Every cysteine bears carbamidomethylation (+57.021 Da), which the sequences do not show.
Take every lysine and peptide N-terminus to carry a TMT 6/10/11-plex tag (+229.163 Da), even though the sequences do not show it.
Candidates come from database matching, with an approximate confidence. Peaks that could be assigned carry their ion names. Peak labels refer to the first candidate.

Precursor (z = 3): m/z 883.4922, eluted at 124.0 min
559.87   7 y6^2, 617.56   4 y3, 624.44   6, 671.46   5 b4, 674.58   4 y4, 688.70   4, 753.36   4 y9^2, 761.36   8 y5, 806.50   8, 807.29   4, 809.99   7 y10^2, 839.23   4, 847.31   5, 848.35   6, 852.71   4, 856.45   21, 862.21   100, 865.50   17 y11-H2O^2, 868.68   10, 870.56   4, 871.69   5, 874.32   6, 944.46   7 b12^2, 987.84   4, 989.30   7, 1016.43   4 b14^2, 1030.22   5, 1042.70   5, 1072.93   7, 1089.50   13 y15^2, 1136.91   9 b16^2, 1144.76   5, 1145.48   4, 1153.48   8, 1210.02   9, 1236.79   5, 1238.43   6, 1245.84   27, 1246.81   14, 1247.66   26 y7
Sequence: LQAETEELEEEKSGLQK (confident, 99%)
Modifications: only the fixed ones; Elemental formula: C106[13C]12H197N24[15N]3O40; Mass error: +0.9 ppm; Intensity explained: 28%; Bond coverage: 10 of 16; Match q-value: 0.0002; From protein: Fos-related antigen 2 (FOSL2, P15408); Residues: 152-168; Species: Homo sapiens

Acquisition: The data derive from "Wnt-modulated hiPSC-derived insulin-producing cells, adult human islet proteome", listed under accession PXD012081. The sample under study is from Homo sapiens. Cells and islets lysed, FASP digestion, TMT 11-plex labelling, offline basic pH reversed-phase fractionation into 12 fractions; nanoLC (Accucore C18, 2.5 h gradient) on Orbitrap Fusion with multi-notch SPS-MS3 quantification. Digestion: trypsin. The spectra come from Orbitrap Fusion, and fragmentation was by CID. Fragment masses are of low resolution, good to about 0.5 m/z.